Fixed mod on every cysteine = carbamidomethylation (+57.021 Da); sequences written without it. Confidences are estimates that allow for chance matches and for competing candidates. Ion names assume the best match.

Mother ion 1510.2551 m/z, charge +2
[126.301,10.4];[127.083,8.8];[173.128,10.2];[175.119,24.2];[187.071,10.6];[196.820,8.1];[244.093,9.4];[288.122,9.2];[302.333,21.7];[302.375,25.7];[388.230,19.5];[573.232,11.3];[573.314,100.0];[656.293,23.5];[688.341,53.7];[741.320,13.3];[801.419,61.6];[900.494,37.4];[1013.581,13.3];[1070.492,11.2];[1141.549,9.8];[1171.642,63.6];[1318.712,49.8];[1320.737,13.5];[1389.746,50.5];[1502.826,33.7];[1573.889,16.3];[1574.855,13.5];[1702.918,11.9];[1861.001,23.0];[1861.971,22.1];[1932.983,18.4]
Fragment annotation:
m/z 175.119: y1
m/z 388.230: y3
m/z 573.314: y5
m/z 688.341: y6
m/z 801.419: y7
m/z 900.494: y8
m/z 1013.581: y9
m/z 1171.642: y11
m/z 1318.712: y12
m/z 1389.746: y13
m/z 1502.826: y14
m/z 1573.889: y15
m/z 1702.918: y16
m/z 1861.001: y18
m/z 656.293: b7-H2O
m/z 1070.492: b10-H2O
m/z 173.128: a2
m/z 187.071: internal GE
m/z 244.093: internal GEG
m/z 288.122: internal ETG
Potential peptides: {"SIETGEGIDWATGEALAFGTLVLDGQNVR": "secure"}
PTMs: none
Molecular formula: C132H207N35O46
Calculated mass: 3018.4934 Da
Mass error: +0.7 ppm
Share of listed intensity explained: 78%
Protein match: 2-oxoglutarate dehydrogenase, mitochondrial (KGD1, P20967)
Position in protein: 639-667
Taxon: Saccharomyces cerevisiae
Observed mass: 3018.496 Da
Residues the ladder does not order: S1-A11, T12-G13, G19-T20, G25-Q26, N27-V28

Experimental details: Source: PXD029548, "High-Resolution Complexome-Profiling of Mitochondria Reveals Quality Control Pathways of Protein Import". Organism: Saccharomyces cerevisiae. Sample details: material: isolated mitochondria; extract: digitonin-solubilised protein complexes, blue native gel slice; fraction: gel slice 113. The protease used was trypsin. Acquisition instrument: Orbitrap Exploris 480.